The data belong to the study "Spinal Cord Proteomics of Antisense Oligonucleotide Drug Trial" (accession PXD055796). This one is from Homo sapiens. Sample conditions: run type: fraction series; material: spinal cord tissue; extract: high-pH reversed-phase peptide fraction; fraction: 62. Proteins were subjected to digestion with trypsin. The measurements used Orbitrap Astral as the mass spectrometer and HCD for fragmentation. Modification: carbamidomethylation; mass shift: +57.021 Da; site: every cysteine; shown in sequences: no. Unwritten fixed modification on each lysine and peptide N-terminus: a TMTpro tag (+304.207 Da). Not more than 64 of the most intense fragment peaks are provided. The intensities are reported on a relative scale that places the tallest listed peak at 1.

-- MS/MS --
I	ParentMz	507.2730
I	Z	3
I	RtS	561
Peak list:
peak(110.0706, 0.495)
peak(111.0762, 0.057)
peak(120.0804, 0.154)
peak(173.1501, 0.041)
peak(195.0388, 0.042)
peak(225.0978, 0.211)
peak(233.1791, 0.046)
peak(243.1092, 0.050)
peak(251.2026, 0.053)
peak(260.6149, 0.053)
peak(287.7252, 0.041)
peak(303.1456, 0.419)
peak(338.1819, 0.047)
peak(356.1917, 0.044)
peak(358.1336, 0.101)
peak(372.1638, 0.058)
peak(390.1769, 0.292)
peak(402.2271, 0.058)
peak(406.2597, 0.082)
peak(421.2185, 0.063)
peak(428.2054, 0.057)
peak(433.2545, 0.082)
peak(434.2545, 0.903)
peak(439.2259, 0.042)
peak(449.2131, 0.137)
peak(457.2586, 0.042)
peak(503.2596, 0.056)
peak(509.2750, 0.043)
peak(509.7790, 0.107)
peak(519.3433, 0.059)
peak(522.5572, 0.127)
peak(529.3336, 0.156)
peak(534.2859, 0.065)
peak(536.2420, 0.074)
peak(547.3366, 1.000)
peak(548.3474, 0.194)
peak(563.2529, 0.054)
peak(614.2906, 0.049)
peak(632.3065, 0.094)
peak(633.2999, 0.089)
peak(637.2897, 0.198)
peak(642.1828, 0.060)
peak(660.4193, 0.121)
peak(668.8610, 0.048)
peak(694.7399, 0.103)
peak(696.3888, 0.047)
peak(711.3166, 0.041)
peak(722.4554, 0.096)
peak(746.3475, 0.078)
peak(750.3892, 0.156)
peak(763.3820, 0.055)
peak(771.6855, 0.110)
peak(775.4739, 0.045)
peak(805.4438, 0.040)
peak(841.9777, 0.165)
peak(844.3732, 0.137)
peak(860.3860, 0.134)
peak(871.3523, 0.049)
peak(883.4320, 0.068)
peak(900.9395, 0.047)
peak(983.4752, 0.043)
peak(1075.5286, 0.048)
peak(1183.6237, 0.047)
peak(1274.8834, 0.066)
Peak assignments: {"547.3366": "b2", "434.2545": "b1", "110.0706": "Imm-H", "303.1456": "y2", "390.1769": "y3", "225.0978": "internal-SH", "529.3336": "b2-H2O", "120.0804": "Imm-F", "860.3860": "y7", "660.4193": "b3", "358.1336": "internal-NNE", "632.3065": "y5", "406.2597": "a1", "746.3475": "y6", "519.3433": "a2", "372.1638": "y3-H2O", "503.2596": "y4", "614.2906": "y5-H2O", "668.8610": "b9-H2O²⁺", "338.1819": "internal-LSH"}
Interpretation: ELINNELSHF - confident
Calculated monoisotopic mass: 1518.8003 Da; Precursor mass error: -2.1 ppm; Explained intensity: 58%; Bond coverage: 8 of 9; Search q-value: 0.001; Protein's organism: Homo sapiens; Termini: one end was not made by the enzyme